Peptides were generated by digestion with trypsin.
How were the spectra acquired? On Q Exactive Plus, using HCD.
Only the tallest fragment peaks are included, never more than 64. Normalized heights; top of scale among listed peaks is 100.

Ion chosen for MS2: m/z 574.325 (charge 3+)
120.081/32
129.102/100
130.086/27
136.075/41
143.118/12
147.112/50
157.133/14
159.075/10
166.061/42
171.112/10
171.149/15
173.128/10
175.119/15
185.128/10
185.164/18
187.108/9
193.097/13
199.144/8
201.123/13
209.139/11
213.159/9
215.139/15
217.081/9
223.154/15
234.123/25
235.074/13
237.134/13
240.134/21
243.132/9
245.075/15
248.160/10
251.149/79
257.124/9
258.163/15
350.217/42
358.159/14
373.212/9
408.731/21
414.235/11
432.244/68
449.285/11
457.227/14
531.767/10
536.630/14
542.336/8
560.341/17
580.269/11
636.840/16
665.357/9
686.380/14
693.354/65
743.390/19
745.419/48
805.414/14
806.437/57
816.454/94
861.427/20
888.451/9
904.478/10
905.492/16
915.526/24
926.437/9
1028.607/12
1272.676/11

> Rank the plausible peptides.
IHVVDELVAGQKPSTK (confidence 0.99)

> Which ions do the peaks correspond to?
y1 at 147.112, y2 at 248.160, y4 at 432.244, y5 at 560.341, y7 at 745.419, y7^2 at 373.212, y8 at 816.454, y8^2 at 408.731, y9 at 915.526, y10 at 1028.607, y12 at 1272.676, y12^2 at 636.840, y13^2 at 686.380, y15^3 at 536.630, b2 at 251.149, b3 at 350.217, b4 at 449.285, b6 at 693.354, b7 at 806.437, y1-H2O at 129.102, y1-NH3 at 130.086, y4-H2O at 414.235, a2 at 223.154, a6 at 665.357, internal-VA-CO at 143.118, internal-VA at 171.112, internal-VV-CO at 171.149, internal-LV-CO at 185.164, internal-VV at 199.144, internal-HV-CO at 209.139, internal-LV at 213.159, internal-EL-CO at 215.139, internal-DE-CO at 217.081, internal-HV at 237.134, internal-EL at 243.132, internal-DE at 245.075, internal-AGQ at 257.124, internal-DEL at 358.159, internal-VDEL at 457.227